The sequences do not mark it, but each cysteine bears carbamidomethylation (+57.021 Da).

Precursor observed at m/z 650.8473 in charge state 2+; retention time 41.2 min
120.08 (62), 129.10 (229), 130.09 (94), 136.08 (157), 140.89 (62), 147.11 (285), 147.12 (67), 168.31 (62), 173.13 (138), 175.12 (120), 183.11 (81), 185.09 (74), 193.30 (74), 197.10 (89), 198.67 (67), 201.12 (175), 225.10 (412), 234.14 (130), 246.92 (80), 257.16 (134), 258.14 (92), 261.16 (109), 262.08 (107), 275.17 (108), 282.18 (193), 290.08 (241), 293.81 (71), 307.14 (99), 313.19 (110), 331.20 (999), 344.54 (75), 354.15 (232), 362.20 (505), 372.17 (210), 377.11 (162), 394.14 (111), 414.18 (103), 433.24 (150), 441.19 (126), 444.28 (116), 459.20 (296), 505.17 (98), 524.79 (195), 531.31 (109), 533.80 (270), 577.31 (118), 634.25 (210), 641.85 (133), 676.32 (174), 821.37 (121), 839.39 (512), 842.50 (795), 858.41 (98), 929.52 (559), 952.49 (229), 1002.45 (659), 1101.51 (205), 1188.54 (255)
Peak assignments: 120.08: Imm-F, 129.10: y1-H2O+, 130.09: y1-NH3+, 147.11: y1+, 185.09: int(SP), 197.10: int(SH-CO), 225.10: int(SH), 234.14: y2+, 313.19: y3-H2O+, 331.20: y3+, 354.15: b3-H2O+, 372.17: b3+, 441.19: b4-H2O+, 444.28: y4+, 459.20: b4+, 524.79: y10-H2O++, 531.31: y5+, 533.80: y10++, 577.31: y11++, 641.85: prec-H2O++, 842.50: y8+, 929.52: y9+, 952.49: b9-H2O+
ID: FSHSPLTSLPSK - 0.99
Modified residues: none
Formula: C59H93N15O18
Source protein: Potassium voltage-gated channel subfamily B member 1 (KCNB1, Q14721)
Protein positions: 604-615
Stretches of unproven order: P5-T7
Apparently also in the isolation window: ISVYYNEATGGK (2+, m/z 651.32): 201.12: b2+, 261.16: y3+, 362.20: y4+, 676.32: y7+, 839.39: y8+, 1002.45: y9+, 1101.51: y10+

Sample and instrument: The sample was taken from Homo sapiens. Recorded for this sample: material: retinal pigment epithelium, organelle-enriched fraction; clinical group: early AMD (Minnesota Grading System stage 2). Digestion protease: trypsin. Acquisition was done on Orbitrap Fusion Lumos.